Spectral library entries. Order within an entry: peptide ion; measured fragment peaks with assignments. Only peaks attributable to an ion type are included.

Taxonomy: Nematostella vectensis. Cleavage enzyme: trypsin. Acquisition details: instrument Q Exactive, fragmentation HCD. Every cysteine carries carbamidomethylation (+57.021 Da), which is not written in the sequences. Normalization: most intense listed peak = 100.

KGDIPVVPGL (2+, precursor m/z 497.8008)
```
peak 70.066 89 [imm. P]
peak 72.081 27 [imm. V]
peak 84.081 15 [imm. K-NH3]
peak 86.097 75 [imm. L/I]
peak 127.087 4 [PG-CO internal]
peak 132.102 10 [y1]
peak 155.082 31 [PG internal]
peak 169.134 4 [PV-CO internal]
peak 189.123 5 [y2]
peak 197.129 7 [PV internal]
peak 286.176 100 [y3]
peak 296.197 7 [PVV internal]
peak 301.151 4 [b3]
peak 386.241 4 [a4]
peak 414.235 8 [b4]
peak 610.357 7 [b6]
peak 681.430 10 [a7]
peak 709.423 23 [b7]
```
How sure: 99%